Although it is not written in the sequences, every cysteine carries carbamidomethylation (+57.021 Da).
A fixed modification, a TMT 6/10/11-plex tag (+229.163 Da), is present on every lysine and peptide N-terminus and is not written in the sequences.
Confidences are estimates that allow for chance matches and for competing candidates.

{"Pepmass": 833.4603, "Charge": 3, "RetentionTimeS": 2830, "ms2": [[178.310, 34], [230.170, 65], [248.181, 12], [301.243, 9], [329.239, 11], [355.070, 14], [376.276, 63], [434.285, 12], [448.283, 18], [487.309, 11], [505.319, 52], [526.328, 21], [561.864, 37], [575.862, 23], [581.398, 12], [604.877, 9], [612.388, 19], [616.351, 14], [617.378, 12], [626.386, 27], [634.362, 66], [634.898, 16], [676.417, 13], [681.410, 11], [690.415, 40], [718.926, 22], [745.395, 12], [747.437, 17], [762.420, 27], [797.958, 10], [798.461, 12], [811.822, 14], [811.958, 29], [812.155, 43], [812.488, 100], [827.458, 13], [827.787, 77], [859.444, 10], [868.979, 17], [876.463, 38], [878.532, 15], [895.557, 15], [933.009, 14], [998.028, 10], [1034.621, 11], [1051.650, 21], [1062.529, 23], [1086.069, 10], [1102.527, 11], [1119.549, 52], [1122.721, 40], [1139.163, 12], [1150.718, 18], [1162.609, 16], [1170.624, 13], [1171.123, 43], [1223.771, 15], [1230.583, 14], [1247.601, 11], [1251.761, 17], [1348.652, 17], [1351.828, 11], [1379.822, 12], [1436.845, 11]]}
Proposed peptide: VIRPAEVGVTQGGENQEEK
Confidence: 0.99
PTMs: only the fixed ones
Elemental formula: C101[13C]8H182N28[15N]2O36
Mass error: +1.9 ppm
Share of listed intensity explained: 70%
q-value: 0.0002
Matched peaks: 376.276 y1; 505.319 y2; 634.362 y3; 762.420 y4; 876.463 y5; 1062.529 y7; 1119.549 y8; 1247.601 y9; 1348.652 y10; 329.239 b1; 895.557 b6; 448.283 b6^2+; 1051.650 b8; 526.328 b8^2+; 1150.718 b9; 575.862 b9^2+; 1251.761 b10; 626.386 b10^2+; 1379.822 b11; 690.415 b11^2+; 1436.845 b12; 718.926 b12^2+; 747.437 b13^2+; 811.958 b14^2+; 868.979 b15^2+; 933.009 b16^2+; 487.309 y2-H2O; 616.351 y3-H2O; 745.395 y4-NH3; 859.444 y5-NH3; 1102.527 y8-NH3; 1230.583 y9-NH3; 581.398 b3-NH3; 878.532 b6-NH3; 1034.621 b8-NH3; 617.378 b10-H2O^2+; 681.410 b11-H2O^2+; 301.243 a1; 1122.721 a9; 1223.771 a10; 1351.828 a11; 827.458 precursor-H2O^3+; 827.787 precursor-NH3^3+; 230.170 tag ion

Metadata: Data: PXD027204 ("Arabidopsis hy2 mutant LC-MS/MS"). The sample under study is from Arabidopsis thaliana. Conditions of this sample: strain: Col-4; material: seedlings; genotype: wild type; medium: half-strength Murashige and Skoog, 1% sucrose, agar; fraction: 5. Proteins were digested with trypsin. Instrument and fragmentation method: Orbitrap Fusion Lumos, HCD.